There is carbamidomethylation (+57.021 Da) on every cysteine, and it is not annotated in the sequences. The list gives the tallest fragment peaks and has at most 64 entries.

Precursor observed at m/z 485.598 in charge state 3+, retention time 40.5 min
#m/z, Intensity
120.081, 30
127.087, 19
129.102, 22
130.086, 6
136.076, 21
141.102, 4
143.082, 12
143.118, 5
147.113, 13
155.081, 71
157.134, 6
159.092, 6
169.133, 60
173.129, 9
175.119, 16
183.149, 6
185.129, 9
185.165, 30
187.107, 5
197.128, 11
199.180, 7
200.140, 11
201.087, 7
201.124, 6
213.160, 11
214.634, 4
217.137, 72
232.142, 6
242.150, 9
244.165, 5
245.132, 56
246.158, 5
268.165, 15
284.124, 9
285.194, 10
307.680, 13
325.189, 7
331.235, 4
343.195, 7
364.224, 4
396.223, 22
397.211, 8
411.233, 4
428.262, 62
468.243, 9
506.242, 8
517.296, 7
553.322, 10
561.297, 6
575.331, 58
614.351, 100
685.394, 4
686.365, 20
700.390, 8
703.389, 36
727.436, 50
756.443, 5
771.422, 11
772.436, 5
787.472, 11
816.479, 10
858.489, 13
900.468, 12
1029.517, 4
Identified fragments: y1 at 175.119, y2 at 246.158, y5 at 553.322, y6 at 700.390, y7 at 771.422, y8 at 900.468, y9 at 1029.517, b2 at 213.160, a2 at 185.165, F immonium at 120.081
Peptide call: LVAAAEEAFGHIAR
P(correct): 90%
Modifications: none | Molecular formula: C65H103N19O19 | Theoretical neutral mass: 1453.7678 Da | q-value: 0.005 | Residues the ladder does not order: L1-V2, G10-I12

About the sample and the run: Conditions of this sample: organism: Turritopsis sp; material: cyst; treatment: mechanical injury. Protease: trypsin. Data were collected with HCD fragmentation on LTQ Orbitrap.